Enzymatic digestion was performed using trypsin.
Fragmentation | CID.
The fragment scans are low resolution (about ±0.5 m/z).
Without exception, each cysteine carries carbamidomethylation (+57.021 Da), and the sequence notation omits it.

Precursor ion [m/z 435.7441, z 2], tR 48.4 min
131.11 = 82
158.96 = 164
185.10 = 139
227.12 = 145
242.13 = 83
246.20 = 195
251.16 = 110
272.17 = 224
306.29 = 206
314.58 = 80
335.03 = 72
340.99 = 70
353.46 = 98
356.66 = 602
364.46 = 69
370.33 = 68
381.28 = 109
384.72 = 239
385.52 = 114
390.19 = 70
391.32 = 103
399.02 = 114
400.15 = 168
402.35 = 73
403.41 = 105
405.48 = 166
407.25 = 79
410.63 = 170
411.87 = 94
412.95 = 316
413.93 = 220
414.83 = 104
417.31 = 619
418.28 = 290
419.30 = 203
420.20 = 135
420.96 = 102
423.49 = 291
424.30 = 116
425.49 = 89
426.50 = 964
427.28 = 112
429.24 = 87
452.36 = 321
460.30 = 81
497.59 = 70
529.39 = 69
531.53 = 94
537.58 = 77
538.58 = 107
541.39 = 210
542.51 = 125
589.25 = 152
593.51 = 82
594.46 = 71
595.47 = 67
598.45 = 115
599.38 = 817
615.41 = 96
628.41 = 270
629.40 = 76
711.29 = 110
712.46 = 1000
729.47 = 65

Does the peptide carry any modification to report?
Yes. The peptide carries the following: a heavy SILAC label on K8.

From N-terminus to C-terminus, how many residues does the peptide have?
8 amino acid residues.

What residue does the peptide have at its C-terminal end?
Lysine (K).

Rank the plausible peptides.
- SALFAPEK[+8.0142], probability 95%

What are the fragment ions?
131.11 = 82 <a2>
158.96 = 164 <n/a>
185.10 = 139 <n/a>
227.12 = 145 <n/a>
242.13 = 83 <n/a>
246.20 = 195 <n/a>
251.16 = 110 <n/a>
272.17 = 224 <b3>
306.29 = 206 <n/a>
314.58 = 80 <n/a>
335.03 = 72 <n/a>
340.99 = 70 <n/a>
353.46 = 98 <n/a>
356.66 = 602 <y6++>
364.46 = 69 <n/a>
370.33 = 68 <n/a>
381.28 = 109 <y3>
384.72 = 239 <n/a>
385.52 = 114 <n/a>
390.19 = 70 <n/a>
391.32 = 103 <n/a>
399.02 = 114 <n/a>
400.15 = 168 <n/a>
402.35 = 73 <n/a>
403.41 = 105 <n/a>
405.48 = 166 <n/a>
407.25 = 79 <n/a>
410.63 = 170 <n/a>
411.87 = 94 <n/a>
412.95 = 316 <n/a>
413.93 = 220 <n/a>
414.83 = 104 <n/a>
417.31 = 619 <n/a>
418.28 = 290 <n/a>
419.30 = 203 <n/a>
420.20 = 135 <n/a>
420.96 = 102 <n/a>
423.49 = 291 <n/a>
424.30 = 116 <n/a>
425.49 = 89 <n/a>
426.50 = 964 <prec-H2O++>
427.28 = 112 <n/a>
429.24 = 87 <n/a>
452.36 = 321 <y4>
460.30 = 81 <n/a>
497.59 = 70 <n/a>
529.39 = 69 <n/a>
531.53 = 94 <n/a>
537.58 = 77 <n/a>
538.58 = 107 <n/a>
541.39 = 210 <n/a>
542.51 = 125 <n/a>
589.25 = 152 <n/a>
593.51 = 82 <n/a>
594.46 = 71 <n/a>
595.47 = 67 <n/a>
598.45 = 115 <n/a>
599.38 = 817 <y5>
615.41 = 96 <n/a>
628.41 = 270 <n/a>
629.40 = 76 <n/a>
711.29 = 110 <n/a>
712.46 = 1000 <y6>
729.47 = 65 <n/a>